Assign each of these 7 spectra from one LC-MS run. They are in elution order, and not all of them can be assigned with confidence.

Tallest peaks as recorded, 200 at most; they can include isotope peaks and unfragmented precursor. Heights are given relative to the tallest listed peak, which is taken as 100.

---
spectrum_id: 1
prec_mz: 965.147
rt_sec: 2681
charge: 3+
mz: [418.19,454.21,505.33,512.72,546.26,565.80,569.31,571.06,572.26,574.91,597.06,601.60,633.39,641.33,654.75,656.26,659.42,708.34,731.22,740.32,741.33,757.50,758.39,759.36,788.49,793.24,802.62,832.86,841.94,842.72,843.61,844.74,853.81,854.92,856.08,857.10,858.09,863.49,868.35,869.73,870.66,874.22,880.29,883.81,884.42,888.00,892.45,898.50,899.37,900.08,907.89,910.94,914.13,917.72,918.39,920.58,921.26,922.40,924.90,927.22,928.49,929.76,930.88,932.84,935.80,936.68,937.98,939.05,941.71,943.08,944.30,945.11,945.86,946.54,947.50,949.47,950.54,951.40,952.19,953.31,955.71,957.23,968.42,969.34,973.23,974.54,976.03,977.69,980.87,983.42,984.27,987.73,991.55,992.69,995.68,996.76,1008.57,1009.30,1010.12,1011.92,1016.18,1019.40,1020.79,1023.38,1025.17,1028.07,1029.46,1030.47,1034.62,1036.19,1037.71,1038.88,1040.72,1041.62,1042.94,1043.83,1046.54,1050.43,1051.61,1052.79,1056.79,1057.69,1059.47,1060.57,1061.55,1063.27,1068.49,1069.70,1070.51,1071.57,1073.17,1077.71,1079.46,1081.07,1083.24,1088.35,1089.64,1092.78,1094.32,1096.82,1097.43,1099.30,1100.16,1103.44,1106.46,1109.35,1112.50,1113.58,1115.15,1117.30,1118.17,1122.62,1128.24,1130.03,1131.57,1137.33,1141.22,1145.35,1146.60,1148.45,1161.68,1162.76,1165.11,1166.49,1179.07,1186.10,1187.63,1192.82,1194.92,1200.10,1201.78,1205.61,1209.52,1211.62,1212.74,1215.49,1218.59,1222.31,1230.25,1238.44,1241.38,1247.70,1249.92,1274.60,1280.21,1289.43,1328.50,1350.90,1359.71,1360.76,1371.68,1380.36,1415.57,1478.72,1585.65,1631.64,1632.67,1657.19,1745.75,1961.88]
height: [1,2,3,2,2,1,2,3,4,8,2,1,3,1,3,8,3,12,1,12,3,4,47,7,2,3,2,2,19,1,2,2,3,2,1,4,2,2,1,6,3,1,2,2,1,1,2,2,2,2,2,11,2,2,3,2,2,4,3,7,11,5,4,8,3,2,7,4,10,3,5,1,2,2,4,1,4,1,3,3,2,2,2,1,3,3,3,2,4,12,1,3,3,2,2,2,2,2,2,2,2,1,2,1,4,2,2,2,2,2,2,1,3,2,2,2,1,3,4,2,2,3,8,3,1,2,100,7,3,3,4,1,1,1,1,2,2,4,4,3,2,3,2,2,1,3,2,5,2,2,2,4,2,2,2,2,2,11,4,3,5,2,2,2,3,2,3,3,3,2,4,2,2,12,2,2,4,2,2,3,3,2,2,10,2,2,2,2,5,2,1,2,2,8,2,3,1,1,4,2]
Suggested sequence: (+229.16)-QTISVP(+15.99)GP(+15.99)P(+15.99)GPP(+15.99)GPP(+15.99)GPP(+15.99)GTM(+15.99)GASSGVR
Probability correct: 0.60
Fragment matches: y23^2 at 1068.49; b5 at 758.39; y18^2 at 841.94; b10 at 1211.62; y21^2 at 983.42; b5-H2O or b13^2 at 740.32; y15^2 at 708.34; b7 at 928.49; y23-H2O^2 at 1059.47; b13 at 1478.72; b5 M+1 at 759.36; y25^2 at 1161.68; b3 at 572.26; y12 at 1148.45; y7 at 633.39; y5 at 505.33; b4 at 659.42; y15 at 1415.57; b10 M+1 at 1212.74

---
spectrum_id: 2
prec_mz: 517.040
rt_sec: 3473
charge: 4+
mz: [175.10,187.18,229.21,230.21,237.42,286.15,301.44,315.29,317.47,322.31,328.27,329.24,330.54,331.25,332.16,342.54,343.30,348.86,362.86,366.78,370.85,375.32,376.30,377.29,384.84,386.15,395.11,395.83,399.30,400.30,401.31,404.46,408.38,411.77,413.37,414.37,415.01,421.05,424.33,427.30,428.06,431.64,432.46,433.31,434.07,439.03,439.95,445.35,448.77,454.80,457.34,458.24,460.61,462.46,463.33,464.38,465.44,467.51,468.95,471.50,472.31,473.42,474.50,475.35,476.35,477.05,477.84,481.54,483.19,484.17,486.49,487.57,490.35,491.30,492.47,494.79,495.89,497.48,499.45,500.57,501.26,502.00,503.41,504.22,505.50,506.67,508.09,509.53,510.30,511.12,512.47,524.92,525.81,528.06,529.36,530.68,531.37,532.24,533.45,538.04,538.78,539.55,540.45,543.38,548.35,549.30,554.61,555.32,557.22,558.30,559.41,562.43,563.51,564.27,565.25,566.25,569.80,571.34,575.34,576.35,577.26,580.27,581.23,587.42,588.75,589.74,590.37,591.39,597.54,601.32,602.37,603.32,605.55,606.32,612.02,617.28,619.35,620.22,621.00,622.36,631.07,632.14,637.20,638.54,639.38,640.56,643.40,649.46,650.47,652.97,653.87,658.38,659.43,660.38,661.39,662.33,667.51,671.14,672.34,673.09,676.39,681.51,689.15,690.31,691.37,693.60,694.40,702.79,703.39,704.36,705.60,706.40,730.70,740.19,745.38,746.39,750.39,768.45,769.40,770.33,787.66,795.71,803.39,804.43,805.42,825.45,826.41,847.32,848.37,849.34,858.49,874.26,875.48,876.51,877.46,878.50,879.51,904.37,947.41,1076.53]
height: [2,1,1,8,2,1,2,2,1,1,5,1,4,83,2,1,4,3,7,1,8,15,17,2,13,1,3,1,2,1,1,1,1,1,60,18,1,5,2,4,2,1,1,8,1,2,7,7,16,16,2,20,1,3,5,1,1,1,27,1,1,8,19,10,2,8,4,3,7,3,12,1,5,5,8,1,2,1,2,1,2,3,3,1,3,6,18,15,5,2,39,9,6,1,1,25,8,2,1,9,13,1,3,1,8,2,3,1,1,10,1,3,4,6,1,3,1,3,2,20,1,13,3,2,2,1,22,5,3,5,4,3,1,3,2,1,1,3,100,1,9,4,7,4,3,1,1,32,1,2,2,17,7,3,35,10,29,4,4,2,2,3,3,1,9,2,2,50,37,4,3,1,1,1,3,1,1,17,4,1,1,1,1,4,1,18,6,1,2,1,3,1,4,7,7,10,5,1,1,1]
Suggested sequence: (+229.16)-GLTGPIGP(+15.99)P(+15.99)GPAGAP(+15.99)GDK(+229.16)
Probability correct: 0.70
Alternatives: (+229.16)-GLTGPIGPP(+15.99)GP(+15.99)AGAP(+15.99)GDK(+229.16) (confidence 0.05)
Fragment matches, assuming the first: y11^2 at 621.00; y4^2 at 331.25; b7^2 at 413.37; b14^2 at 702.79; p-H2O^4 at 512.47; y4 at 661.39; y12^2 at 649.46; b13^2 at 667.51; y9^2 at 508.09; b7 at 825.45; b13-H2O^2 at 658.38; y1 at 376.30; b6 at 768.45; b4 at 558.30; y4 M+1 at 662.33; y3 at 548.35; b7 M+1 at 826.41; y2 at 491.30; b6 M+1 at 769.40; y3 M+1 at 549.30; b3 at 501.26; y1 M+1 at 377.29; b4 M+1 at 559.41

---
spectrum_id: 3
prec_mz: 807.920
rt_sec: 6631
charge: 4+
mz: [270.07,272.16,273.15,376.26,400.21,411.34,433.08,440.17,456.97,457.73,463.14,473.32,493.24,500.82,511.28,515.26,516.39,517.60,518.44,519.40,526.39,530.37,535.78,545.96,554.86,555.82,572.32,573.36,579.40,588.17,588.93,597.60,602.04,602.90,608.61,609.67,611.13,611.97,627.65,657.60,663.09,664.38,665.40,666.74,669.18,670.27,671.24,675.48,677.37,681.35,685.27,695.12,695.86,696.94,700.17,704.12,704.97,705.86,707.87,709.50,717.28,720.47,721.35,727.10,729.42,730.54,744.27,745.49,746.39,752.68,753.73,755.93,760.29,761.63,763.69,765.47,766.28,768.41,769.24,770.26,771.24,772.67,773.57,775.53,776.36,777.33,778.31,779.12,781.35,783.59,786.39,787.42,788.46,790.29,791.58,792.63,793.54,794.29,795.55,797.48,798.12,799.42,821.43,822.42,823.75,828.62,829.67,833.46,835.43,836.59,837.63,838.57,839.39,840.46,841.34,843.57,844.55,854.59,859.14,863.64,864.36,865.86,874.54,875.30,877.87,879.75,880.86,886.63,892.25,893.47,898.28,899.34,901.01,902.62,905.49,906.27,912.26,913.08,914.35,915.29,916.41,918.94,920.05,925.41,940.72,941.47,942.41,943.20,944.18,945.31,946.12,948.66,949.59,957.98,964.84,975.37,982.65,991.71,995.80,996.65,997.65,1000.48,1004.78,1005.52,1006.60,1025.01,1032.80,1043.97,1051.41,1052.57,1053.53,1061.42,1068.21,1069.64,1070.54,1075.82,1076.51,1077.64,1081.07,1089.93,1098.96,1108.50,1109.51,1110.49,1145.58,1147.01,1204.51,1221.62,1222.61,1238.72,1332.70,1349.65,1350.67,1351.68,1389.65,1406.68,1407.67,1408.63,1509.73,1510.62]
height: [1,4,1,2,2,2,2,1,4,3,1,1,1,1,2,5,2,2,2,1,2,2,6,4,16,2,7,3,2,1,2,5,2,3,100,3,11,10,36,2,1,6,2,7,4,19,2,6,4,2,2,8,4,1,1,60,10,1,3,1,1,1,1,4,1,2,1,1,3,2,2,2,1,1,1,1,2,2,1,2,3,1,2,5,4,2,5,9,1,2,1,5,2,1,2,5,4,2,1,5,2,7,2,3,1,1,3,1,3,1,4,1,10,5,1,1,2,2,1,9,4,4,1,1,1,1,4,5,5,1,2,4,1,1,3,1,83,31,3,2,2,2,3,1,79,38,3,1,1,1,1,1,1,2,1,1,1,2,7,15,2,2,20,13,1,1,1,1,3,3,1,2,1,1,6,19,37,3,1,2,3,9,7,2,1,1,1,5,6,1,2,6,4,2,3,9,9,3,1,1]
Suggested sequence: (+229.16)-GLDGPP(+15.99)GPDGLQGPP(+15.99)GPP(+15.99)GTSSVAHGFLITR
Probability correct: 0.35
Fragment matches: y18^3 at 608.61; y18^2 at 912.26; y19^2 at 940.72; b13^2 at 704.12; y19^3 at 627.65; y20^2 at 1004.78; y20^3 at 670.27; b10^2 at 554.86; b7 at 839.39; b10 or b22^2 at 1108.50; b13 M+1 at 1407.67; b13 at 1406.68; y17^2 at 863.64; b4 at 572.32; b12 at 1349.65; b3 at 515.26; b11 at 1221.62; b7 M+1 at 840.46; b12 M+1 at 1350.67; y8 at 914.35; b9 at 1051.41; b13-NH3 at 1389.65; b4 M+1 at 573.36; b3 M+1 at 516.39; b7-H2O at 821.43; y8 M+1 at 915.29

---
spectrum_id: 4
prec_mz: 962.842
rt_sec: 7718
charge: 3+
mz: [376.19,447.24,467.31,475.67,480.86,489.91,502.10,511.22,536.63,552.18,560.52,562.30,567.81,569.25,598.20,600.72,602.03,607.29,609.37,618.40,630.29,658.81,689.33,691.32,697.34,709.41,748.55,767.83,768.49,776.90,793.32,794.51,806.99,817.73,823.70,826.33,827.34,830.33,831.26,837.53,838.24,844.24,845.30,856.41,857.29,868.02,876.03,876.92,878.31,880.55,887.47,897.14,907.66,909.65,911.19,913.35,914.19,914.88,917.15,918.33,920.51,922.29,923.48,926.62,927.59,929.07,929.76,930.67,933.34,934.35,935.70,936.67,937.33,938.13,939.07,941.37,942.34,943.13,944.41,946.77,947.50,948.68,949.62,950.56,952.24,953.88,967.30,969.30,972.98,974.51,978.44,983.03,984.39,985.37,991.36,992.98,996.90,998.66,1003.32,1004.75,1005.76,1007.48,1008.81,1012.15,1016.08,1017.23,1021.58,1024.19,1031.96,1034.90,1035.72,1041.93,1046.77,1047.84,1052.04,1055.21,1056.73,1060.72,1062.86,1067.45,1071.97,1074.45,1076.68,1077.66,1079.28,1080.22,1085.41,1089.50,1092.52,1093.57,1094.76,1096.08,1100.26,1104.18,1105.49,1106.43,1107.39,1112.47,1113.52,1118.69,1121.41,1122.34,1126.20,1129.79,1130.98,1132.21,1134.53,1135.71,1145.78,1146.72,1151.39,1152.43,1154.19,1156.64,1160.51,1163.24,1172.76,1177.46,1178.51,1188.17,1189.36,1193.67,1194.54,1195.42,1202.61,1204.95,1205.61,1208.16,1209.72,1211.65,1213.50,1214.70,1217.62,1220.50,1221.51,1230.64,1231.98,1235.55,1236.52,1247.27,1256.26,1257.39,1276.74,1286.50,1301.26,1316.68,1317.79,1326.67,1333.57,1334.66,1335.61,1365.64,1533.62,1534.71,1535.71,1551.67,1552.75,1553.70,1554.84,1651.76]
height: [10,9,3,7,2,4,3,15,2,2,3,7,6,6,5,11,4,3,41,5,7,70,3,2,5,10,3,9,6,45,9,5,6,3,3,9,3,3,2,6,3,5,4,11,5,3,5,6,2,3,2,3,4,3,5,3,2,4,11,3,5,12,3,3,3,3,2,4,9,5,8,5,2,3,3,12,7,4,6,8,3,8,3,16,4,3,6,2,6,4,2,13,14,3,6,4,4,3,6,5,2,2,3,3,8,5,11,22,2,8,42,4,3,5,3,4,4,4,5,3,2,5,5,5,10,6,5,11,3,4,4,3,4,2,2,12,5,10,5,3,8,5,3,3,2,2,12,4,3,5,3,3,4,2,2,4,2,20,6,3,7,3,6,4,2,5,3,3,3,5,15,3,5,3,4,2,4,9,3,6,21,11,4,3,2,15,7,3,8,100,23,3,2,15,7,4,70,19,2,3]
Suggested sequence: (+229.16)-GSQQYR(+0.98)ALTVPELTQQM(+15.99)FDAK(+229.16)
Probability correct: 0.90
Fragment matches: b10 at 1334.66; y11 at 1552.75; b10-H2O^2 at 658.81; y11^2 at 776.90; b9-H2O^2 at 609.37; b10 M+1 at 1335.61; b20^2 at 1256.26; y11 M+1 at 1553.70; b6 at 950.56; b7^2 at 511.22; y11-H2O at 1534.71; b10-H2O at 1316.68; y8 at 1213.50; y6 at 984.39; b8 at 1134.53; y5 at 856.41; b17^2 at 1089.50; b7 at 1021.58; y1 at 376.19; y7 at 1112.47; y4 at 709.41; b9 at 1235.55; y12^2 at 826.33; y2 at 447.24; y14^2 or b6-NH3 at 933.34; y11-H2O^2 at 767.83; b5 at 793.32; b16^2 at 1016.08; b10-H2O M+1 at 1317.79; b4 at 630.29; y3 at 562.30; y5 M+1 at 857.29; b5 M+1 at 794.51; y7 M+1 at 1113.52; b8 M+1 at 1135.71; y8 M+1 at 1214.70; b9 M+1 at 1236.52; y9 at 1326.67; y12 at 1651.76; y6 M+1 at 985.37

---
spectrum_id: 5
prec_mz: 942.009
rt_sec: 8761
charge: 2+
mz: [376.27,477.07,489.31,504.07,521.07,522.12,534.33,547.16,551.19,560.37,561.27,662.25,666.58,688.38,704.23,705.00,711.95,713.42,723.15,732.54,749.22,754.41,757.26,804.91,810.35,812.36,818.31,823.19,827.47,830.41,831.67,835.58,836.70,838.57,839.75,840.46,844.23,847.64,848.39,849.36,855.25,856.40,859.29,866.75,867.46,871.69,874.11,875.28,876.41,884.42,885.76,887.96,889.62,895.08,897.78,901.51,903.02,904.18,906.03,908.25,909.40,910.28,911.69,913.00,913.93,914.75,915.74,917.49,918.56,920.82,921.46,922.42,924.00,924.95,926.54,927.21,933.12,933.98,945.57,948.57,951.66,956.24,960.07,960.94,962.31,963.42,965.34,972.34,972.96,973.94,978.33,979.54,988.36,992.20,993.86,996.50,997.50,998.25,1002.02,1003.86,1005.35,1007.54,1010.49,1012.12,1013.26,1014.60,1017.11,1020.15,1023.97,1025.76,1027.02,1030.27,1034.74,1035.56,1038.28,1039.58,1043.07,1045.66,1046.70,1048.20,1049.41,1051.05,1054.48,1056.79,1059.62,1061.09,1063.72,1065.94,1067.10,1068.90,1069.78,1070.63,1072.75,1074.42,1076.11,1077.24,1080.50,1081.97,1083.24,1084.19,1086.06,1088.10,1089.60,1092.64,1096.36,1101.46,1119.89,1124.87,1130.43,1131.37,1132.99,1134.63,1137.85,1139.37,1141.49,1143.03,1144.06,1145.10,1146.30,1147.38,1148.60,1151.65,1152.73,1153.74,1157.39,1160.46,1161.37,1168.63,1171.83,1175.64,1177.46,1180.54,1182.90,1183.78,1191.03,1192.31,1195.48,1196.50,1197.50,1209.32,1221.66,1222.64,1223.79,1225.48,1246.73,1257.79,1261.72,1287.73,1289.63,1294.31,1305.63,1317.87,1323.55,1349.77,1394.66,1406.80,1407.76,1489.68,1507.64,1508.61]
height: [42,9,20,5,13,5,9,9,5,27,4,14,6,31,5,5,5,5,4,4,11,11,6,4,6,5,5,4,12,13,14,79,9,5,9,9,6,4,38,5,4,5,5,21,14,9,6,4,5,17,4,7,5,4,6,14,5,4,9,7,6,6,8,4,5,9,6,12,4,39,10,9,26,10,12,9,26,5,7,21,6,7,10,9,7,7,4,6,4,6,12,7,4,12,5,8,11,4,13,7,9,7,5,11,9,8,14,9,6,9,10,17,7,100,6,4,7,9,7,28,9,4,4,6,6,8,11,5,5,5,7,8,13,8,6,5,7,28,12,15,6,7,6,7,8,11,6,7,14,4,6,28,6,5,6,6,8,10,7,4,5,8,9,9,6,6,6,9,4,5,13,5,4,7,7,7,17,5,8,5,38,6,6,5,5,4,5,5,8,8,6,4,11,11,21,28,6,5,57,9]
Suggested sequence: DPYTGQSVSLFQALK(+229.16)
Probability correct: 0.99
Source protein: Plectin (PLEC, Q15149)
Protein positions: 3244-3258
Fragment matches: y7 at 1035.56; y5 at 835.58; b14 or y12 at 1507.64; y1 at 376.27; y9 at 1221.66; b8 at 848.39; y4 at 688.38; y11 at 1406.80; y8 at 1134.63; y3 at 560.37; p-H2O^2 at 933.12; y6 at 948.57; b13 at 1394.66; y2 at 489.31; y14^2 at 884.42; b11 at 1195.48; b6 at 662.25; b8-H2O at 830.41; b11-H2O at 1177.46; b12 at 1323.55; y10 at 1349.77; b7 at 749.22; y12^2 at 754.41; b4 at 477.07; y5 M+1 at 836.70; y11 M+1 at 1407.76; b12-H2O at 1305.63; y9 M+1 at 1222.64; b8 M+1 at 849.36; b14-H2O at 1489.68; b11 M+1 at 1196.50; y3 M+1 at 561.27

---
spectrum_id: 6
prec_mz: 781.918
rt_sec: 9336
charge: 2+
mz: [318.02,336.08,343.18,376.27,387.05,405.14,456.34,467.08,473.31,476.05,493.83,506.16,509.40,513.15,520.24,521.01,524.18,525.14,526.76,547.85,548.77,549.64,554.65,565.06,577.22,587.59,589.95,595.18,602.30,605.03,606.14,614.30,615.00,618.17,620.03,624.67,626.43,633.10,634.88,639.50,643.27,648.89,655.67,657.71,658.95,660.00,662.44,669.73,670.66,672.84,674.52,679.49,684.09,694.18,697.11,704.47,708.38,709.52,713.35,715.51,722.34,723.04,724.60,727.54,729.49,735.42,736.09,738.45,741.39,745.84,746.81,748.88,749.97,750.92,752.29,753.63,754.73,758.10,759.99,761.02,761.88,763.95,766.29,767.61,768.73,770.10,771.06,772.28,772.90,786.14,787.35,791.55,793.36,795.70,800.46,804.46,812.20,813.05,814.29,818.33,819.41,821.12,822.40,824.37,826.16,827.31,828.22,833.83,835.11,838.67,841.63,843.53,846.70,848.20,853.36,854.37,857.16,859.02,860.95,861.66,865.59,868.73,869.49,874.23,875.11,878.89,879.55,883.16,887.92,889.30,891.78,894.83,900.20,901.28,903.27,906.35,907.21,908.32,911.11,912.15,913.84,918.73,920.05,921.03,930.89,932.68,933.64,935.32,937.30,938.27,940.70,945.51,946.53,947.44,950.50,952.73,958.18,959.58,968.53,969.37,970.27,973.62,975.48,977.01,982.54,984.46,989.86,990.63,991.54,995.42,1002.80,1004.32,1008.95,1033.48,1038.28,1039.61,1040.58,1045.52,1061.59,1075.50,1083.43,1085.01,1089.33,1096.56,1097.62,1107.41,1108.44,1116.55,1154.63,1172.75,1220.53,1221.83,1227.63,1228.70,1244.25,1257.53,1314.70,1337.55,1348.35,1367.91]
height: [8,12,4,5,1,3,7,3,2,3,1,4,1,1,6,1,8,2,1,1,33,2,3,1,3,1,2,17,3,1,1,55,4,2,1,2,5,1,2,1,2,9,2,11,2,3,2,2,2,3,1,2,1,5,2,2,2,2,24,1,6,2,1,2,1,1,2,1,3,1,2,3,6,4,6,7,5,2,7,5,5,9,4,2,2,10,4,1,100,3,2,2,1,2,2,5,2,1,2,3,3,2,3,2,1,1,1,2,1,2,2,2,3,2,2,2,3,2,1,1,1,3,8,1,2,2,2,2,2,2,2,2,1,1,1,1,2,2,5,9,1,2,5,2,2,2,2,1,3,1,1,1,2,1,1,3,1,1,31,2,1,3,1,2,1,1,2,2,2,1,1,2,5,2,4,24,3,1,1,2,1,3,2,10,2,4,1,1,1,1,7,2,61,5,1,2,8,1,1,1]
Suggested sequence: (+229.16)-IIGLDQVAGMSET
Probability correct: 0.99
Source protein: Myosin-9 (MYH9, P35579)
Protein positions: 618-630
Fragment matches: p-H2O^2 at 772.90; b10 at 1227.63; b7 at 968.53; a5 at 713.35; b8 at 1039.61; y6 at 595.18; y3 at 336.08; b9 at 1096.56; y5 at 524.18; b11 at 1314.70; b6 at 869.49; y12 at 1220.53; b2 at 456.34; b4 at 626.43; y7 at 694.18; b10 M+1 at 1228.70; y11 at 1107.41; y5-H2O at 506.16; b1 at 343.18; y8 at 822.40; y6-H2O at 577.22; b8 M+1 at 1040.58; b5 at 741.39; y9 at 937.30; y4 at 467.08; b7 M+1 at 969.37; y5 M+1 at 525.14; b9 M+1 at 1097.62; y9 M+1 at 938.27; y11 M+1 at 1108.44

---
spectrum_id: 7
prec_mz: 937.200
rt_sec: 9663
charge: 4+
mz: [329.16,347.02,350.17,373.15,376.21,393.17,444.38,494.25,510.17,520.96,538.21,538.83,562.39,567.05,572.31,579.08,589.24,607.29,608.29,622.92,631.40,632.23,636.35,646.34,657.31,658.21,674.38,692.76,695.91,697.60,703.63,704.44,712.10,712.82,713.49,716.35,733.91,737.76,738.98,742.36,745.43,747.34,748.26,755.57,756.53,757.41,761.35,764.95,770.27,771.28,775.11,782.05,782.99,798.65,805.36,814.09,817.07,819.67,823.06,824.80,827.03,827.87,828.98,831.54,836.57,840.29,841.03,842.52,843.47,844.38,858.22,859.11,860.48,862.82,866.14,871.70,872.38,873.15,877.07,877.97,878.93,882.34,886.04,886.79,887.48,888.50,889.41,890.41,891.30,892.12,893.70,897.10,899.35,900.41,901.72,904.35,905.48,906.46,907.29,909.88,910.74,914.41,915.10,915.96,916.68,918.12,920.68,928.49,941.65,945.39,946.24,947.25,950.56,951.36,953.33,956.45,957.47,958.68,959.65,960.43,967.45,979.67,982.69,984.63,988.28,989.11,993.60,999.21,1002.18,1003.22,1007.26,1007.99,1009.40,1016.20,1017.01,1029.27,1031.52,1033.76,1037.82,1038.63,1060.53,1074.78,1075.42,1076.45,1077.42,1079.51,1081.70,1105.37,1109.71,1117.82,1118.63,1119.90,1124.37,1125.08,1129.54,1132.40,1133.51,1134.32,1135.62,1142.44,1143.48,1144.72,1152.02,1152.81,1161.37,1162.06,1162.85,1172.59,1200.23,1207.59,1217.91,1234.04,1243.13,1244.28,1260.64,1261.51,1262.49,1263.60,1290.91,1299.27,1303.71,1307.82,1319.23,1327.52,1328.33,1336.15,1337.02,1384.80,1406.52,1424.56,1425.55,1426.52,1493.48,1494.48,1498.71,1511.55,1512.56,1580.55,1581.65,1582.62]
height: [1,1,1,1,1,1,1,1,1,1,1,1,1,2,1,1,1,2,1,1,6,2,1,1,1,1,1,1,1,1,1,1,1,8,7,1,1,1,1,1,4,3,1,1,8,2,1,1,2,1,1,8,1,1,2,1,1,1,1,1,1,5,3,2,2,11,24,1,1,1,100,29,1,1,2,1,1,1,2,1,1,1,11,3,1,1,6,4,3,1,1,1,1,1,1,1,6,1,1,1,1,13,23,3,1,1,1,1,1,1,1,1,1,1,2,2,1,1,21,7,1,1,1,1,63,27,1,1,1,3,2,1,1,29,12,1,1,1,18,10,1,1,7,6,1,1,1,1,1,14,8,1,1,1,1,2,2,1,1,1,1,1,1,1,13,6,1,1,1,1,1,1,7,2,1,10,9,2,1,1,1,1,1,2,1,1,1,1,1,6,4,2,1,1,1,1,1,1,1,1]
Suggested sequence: (+229.16)-VDSDDQWGEYSC(+57.02)VFLPEPMGTANIQ(+0.98)LHGPPR
Probability correct: 0.55
Alternatives: (+229.16)-VDSDDQWGEYSC(+57.02)VFLPEPMGTANIQLHGPPR at M+1 (confidence 0.10); (+229.16)-VDSDDQWGEYSC(+57.02)VFLPEPMGTAN(+0.98)IQLHGPPR (confidence 0.10)
Fragment matches, assuming the first: y16^2 at 858.22; y18^2 at 988.28; b15^2 at 1016.20; y17^2 at 915.10; b14^2 at 959.65; y19^2 at 1037.82; y20^2 at 1117.82; y21^2 at 1161.37; b13^2 at 886.04; b9 or y12 at 1261.51; b10^2 at 712.82; b7 at 1075.42; b10 at 1424.56; b7 M+1 at 1076.45; b6 at 889.41; b10 M+1 at 1425.55; y14^2 at 745.43; b6 M+1 at 890.41; y25^3 at 953.33; b8 at 1132.40; b8 M+1 at 1133.51

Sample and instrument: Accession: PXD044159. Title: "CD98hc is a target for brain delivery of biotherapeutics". The material is from Homo sapiens. Digested with trypsin. Instrument used: Orbitrap Fusion. Fragmentation used: CID. Expect fragment mass errors of up to 0.5 m/z.